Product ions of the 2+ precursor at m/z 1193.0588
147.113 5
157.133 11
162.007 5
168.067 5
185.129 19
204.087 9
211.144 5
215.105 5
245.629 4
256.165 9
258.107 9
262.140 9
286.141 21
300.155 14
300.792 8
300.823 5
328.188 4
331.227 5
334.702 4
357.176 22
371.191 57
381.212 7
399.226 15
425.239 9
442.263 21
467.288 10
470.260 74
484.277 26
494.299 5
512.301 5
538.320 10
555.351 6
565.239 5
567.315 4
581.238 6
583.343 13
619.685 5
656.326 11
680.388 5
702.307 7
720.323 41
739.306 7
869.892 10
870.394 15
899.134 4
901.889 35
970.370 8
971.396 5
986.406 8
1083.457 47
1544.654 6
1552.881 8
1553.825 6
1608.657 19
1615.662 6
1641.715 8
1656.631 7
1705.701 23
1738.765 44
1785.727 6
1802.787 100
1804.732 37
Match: AIVDALPPPC(+57.02)ESAC(+57.02)ALPM(+15.99)DVDK (probable, 90%)
Mods: carbamidomethylation on C10, carbamidomethylation on C14 and oxidation on M18; Elemental formula: C101H165N25O35S3; Monoisotopic mass: 2384.1062 Da; Share of listed intensity explained: 60%; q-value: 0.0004; Protein's organism: Rattus norvegicus
Assignments:
147.113: y(1)
157.133: a(2)
185.129: b(2)
211.144: internal-LP
262.140: y(2)
286.141: internal-VDA
300.155: internal-DAL
328.188: internal-IVD
381.212: b(4)-H2O
399.226: b(4)
442.263: a(5)
470.260: b(5)
555.351: a(6)
581.238: internal-PPPC(+57.02)E
583.343: b(6)
656.326: y(6)-CH4SO
680.388: b(7)
702.307: y(6)-H2O
720.323: y(6)
869.892: y(16)-CH4SO++
870.394: y(16)-CH4SO++ iso1
901.889: y(16)++
1608.657: y(14)
1641.715: y(15)-CH4SO
1705.701: y(15)
1738.765: y(16)-CH4SO
1785.727: y(16)-NH3
1802.787: y(16)

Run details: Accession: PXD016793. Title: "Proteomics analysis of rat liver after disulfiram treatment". The analysed material came from Rattus norvegicus. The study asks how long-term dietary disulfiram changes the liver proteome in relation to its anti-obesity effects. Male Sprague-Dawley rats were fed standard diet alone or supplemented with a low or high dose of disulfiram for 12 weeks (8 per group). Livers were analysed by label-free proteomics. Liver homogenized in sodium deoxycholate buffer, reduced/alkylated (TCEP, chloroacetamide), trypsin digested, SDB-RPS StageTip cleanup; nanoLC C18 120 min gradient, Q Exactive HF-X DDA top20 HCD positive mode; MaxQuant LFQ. Sample details: strain: Sprague-Dawley; material: liver; treatment: disulfiram; dose: 100 mg/kg body weight; medium: standard diet; time: 12 weeks. Protein cleavage by trypsin. Fragmented by HCD.